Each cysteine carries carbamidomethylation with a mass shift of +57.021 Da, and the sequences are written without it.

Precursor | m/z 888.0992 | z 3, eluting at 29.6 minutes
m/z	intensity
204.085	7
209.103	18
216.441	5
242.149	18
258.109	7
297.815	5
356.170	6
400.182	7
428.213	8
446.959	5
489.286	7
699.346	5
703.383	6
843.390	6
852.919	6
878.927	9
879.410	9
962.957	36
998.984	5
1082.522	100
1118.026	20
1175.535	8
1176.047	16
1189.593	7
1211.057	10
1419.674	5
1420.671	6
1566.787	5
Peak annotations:
| m/z | ion |
|---|---|
| 242.149 | b3 |
| 258.109 | internal AAD |
| 428.213 | b5 |
| 489.286 | y4 |
| 703.383 | y6 |
| 843.390 | y17++ |
| 878.927 | y18++ |
| 962.957 | y20++ |
| 1082.522 | y23++ |
| 1118.026 | y24++ |
| 1175.535 | y25++ |
| 1176.047 | y25++ isotope |
| 1189.593 | b14 |
| 1211.057 | y26++ |
Best match: AVAADAPAAPAAPDTSGGQGAPDVDSARR (90%)
Mods: none
Calculated monoisotopic mass: 2661.2743 Da
Share of listed intensity explained: 73%
Bond coverage: 10 of 28
Protein match: DNA ligase (ligA, Q0RDH8)

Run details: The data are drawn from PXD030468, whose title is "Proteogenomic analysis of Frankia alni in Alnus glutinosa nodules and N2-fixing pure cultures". Species sampled: Frankia alni. Sample conditions: strain: ACN14a. The proteins underwent trypsin digestion. Mass spectrometer used: Q Exactive HF.